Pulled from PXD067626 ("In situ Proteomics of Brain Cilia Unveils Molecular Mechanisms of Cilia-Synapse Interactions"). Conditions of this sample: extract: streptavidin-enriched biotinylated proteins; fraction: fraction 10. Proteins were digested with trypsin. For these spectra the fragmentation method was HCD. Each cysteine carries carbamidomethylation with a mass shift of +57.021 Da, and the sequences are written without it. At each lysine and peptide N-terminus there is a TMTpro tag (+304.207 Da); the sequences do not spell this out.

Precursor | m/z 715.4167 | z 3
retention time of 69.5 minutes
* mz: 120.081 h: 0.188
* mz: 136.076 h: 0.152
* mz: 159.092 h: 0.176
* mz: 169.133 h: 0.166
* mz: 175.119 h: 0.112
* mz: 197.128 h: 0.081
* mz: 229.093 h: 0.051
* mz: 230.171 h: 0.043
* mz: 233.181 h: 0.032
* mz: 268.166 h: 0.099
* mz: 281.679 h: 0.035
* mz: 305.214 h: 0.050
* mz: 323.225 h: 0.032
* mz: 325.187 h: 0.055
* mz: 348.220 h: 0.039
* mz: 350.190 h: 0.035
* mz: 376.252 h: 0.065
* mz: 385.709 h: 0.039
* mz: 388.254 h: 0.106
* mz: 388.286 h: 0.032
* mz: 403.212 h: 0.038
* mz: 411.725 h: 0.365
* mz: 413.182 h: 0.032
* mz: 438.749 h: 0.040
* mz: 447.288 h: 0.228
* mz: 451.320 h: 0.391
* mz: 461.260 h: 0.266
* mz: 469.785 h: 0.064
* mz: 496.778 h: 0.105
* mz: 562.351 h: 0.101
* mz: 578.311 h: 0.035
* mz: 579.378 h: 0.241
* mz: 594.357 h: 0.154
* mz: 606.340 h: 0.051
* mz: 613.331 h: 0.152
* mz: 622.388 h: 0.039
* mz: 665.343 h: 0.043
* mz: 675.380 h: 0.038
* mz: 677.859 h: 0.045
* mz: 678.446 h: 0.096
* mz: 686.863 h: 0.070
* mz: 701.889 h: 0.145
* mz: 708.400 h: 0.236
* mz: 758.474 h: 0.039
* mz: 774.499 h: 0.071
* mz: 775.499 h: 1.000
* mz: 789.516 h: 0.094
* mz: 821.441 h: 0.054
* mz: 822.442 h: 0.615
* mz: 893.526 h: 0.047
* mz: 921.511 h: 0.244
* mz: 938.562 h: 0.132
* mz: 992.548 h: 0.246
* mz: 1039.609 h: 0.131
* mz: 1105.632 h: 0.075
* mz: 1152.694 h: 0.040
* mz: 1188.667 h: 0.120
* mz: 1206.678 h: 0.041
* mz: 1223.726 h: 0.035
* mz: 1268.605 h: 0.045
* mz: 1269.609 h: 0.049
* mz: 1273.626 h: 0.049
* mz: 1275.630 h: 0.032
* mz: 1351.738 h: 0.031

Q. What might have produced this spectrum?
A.
- AAFNNVAITYPVQK [very high]

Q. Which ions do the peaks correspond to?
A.
imm F	120.081
imm Y	136.076
internal PV-CO	169.133
internal PV	197.128
internal NN	229.093
y2-NH3++	281.679
cleaved tag	305.214
internal PVQ	325.187
b1	376.252
y4++	388.254
b2	447.288
y1	451.320
y5++	469.785
y2-NH3	562.351
y2	579.378
b3	594.357
y3	678.446
b4	708.400
y4-NH3	758.474
y4	775.499
b5	822.442
b6	921.511
y5	938.562
b7	992.548
y6	1039.609
b8	1105.632
y7	1152.694
b9-H2O	1188.667
b9	1206.678
y8	1223.726
b10-H2O	1351.738

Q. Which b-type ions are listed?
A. b1, b2, b3, b4, b5, b6, b7, b8 and b9.

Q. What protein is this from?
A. Mitochondrial nicotinamide adenine dinucleotide transporter SLC25A51 (Slc25a51, Q5HZI9), residues 40 to 53.

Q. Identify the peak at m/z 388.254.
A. At m/z 388.254 the ion is y4++, which denotes the last 4 residues (PVQK), charge 2+.

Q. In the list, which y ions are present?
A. y1, y2, y3, y4, y5, y6, y7 and y8.